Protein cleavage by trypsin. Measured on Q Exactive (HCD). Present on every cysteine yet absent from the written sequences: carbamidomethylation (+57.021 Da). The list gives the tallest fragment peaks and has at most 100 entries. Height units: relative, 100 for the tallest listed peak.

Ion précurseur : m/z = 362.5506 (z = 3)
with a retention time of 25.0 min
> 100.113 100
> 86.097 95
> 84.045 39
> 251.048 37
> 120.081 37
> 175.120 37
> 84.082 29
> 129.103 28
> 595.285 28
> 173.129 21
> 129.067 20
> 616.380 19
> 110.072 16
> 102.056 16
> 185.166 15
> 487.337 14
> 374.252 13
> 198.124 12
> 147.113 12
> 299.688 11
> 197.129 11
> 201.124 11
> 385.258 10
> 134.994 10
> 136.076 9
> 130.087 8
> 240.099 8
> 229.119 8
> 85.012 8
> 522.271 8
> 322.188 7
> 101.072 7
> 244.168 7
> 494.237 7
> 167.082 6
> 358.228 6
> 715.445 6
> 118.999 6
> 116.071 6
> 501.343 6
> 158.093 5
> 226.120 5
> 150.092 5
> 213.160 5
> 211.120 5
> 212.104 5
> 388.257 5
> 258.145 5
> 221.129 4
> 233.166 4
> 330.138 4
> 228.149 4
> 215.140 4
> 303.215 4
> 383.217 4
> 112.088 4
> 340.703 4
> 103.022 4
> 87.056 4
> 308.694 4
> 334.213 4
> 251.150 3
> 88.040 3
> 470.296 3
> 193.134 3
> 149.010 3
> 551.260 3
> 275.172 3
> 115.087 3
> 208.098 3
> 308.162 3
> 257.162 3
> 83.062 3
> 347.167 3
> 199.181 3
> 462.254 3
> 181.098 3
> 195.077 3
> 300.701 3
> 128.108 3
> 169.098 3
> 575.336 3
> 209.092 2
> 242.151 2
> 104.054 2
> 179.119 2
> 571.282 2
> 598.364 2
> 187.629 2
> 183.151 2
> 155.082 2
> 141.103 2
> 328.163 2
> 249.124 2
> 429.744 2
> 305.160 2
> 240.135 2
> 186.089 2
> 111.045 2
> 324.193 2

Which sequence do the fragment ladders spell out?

The neutral mass of the precursor (m/z 362.5506, 3+) is 1084.630 Da.

y ions: C-terminus first, starting mass water plus a proton (19.018):
y1 175.120: +156.102 = R
y2 303.215: +128.095 = K
y3 374.252: +71.037 = A
y4 487.337: +113.085 = L/I
y5 616.380: +129.043 = E
y6 715.445: +99.065 = V
How far from the last y ion to MH+? 370.19 = a stretch of undetermined residues

So far the sequence reads <gap 370.19>VELAKR, with masses in place of the unread parts. L is written for L/I.

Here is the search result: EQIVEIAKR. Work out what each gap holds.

EQI accounts for the 370.19 gap (calc. 370.185).
Whole peptide: calculated 1084.624 Da, measured 1084.630.

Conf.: 0.99
Assigned peaks: 175.120 y(1) | 303.215 y(2) | 374.252 y(3) | 187.629 y(3)++ | 487.337 y(4) | 616.380 y(5) | 308.694 y(5)++ | 715.445 y(6) | 358.228 y(6)++ | 158.093 y(1)-NH3 | 179.119 y(3)-NH3++ | 598.364 y(5)-H2O | 299.688 y(5)-H2O++ | 240.099 b(2)-H2O | 102.056 a(1) | 84.045 imm. E-H2O | 84.082 imm. K-NH3 | 86.097 imm. L/I | 101.072 imm. Q | 112.088 imm. R-NH3